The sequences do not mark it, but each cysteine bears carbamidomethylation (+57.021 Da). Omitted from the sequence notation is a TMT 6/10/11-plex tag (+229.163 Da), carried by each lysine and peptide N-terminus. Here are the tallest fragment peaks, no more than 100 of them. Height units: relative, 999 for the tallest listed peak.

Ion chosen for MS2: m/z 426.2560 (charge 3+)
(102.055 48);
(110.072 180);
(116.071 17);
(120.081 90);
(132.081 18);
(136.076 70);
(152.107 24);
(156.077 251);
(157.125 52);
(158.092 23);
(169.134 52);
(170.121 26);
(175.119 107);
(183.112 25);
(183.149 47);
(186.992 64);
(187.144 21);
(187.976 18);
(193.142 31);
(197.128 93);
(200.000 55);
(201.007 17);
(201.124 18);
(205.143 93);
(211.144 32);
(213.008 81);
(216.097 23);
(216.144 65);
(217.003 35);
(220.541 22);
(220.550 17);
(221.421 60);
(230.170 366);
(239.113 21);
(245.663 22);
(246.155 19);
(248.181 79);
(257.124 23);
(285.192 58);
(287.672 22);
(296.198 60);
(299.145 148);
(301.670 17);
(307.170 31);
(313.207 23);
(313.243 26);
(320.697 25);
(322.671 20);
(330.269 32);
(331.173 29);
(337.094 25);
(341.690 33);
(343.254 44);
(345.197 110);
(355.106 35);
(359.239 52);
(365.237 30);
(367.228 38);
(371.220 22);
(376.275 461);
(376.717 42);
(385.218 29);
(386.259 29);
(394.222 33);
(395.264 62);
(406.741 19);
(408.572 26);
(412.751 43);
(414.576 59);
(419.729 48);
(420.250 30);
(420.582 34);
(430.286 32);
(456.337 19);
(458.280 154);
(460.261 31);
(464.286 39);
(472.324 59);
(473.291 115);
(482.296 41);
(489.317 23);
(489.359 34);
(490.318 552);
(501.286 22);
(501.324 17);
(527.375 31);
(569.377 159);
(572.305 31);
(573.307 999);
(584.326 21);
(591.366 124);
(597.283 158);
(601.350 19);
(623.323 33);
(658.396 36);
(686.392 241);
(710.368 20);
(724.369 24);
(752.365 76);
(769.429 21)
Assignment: DLDLTNK
Confidence: 0.98
Modified residues: only the fixed ones
Molecular formula: C50[13C]8H99N11[15N]2O18
Error: +1.7 ppm
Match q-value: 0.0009
Protein match: TrkA family potassium uptake protein (DQK91_08465, A0A6P1ZL08)
Residues: 166-172
Species: Oceanidesulfovibrio marinus
Peaks accounted for: b3+ (573.307), y2+ (490.318), y1+ (376.275), intact tag (230.170), b4+ (686.392), b2+ (458.280), y3+ (591.366), y2-NH3+ (473.291), b1+ (345.197), a4+ (658.396), p-NH3+++ (420.582), a2+ (430.286), p-H2O+++ (420.250), internal TN (216.097), y3-NH3++ (287.672), y2++ (245.663), b5-H2O+ (769.429)
Further peaks fit a co-eluting peptide: HDDIPLLAR, charge 3, m/z 426.92; its peaks: y1+ (175.119), y2+ (246.155), y3+ (359.239), y4+ (472.324), y5+ (569.377), b3+ (597.283), b4+ (710.368)

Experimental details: Source organism: Oceanidesulfovibrio marinus. The sample: run type: fraction series; strain: CS1; material: cells. The protease here was trypsin. Fragmentation was carried out by HCD, with Q Exactive Plus as the instrument.